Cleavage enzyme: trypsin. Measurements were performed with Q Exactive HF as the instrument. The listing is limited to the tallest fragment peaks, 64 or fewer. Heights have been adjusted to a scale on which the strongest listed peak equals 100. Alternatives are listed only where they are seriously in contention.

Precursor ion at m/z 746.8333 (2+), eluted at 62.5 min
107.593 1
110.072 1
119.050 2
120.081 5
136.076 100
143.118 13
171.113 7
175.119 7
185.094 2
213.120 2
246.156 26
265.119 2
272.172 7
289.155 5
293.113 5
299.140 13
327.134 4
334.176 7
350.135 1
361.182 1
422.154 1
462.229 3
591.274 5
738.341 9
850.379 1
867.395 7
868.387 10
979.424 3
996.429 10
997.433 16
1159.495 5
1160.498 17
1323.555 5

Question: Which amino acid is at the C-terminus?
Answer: Residue: arginine (R).

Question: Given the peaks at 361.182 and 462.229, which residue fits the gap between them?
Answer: Here the gap is 101.047, a match for threonine (T) with its residue mass of 101.048.

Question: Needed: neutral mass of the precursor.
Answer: 1491.652 Da = 2 × (m/z − 1.00728).

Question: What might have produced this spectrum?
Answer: GLYYEEFETDAR, 99%

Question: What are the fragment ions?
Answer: [(120.081, "immonium F"), (136.076, "immonium Y"), (143.118, "a2"), (171.113, "b2"), (175.119, "y1"), (246.156, "y2"), (265.119, "internal-YE-CO"), (293.113, "internal-YE"), (299.140, "internal-YY-CO"), (327.134, "internal-YY"), (334.176, "b3"), (361.182, "y3"), (422.154, "internal-YEE"), (462.229, "y4"), (591.274, "y5"), (738.341, "y6"), (867.395, "y7"), (996.429, "y8"), (1159.495, "y9")]

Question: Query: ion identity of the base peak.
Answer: The ion immonium Y gives the peak at m/z 136.076; it corresponds to the immonium ion of tyrosine.